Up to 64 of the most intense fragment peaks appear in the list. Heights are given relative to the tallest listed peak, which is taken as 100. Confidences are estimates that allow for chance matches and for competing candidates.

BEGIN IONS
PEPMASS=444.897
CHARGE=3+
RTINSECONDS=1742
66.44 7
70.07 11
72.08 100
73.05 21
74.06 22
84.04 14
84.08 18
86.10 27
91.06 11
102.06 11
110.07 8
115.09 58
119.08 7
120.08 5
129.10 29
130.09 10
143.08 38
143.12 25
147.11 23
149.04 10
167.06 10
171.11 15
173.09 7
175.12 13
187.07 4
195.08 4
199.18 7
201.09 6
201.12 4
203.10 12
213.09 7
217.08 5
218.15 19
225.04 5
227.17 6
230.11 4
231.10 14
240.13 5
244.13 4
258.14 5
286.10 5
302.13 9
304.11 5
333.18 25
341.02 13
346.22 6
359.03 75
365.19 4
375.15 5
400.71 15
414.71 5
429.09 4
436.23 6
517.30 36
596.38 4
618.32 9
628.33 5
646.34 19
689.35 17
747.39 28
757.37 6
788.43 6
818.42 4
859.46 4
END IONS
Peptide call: VASSEAVAAEKDR
Certainty: probable
PTMs: none; Elemental formula: C54H93N17O22; Calculated monoisotopic mass: 1331.6681 Da; Share of listed intensity explained: 28%; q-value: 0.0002; Specificity: one end was not made by the enzyme
Fragment ions:
72.08: V immonium
84.04: E-18 immonium
84.08: K-17 immonium
102.06: E immonium
143.12: a2
171.11: b2
175.12: y1
240.13: b3-18
258.14: b3
286.10: internal-SSE-18
304.11: internal-SSE
375.15: internal-ASSE
618.32: y5
689.35: y6
788.43: y7
859.46: y8

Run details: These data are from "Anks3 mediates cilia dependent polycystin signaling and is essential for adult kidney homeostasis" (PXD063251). Source organism: Mus musculus. The sample: strain: Pkd1 flox/flox; Pax8rtTA; TetOCre; material: primary kidney cell culture; extract: anti-Anks3 immunoprecipitate, 75 kDa gel band. Proteolysis: trypsin. Instrument = Q Exactive Plus.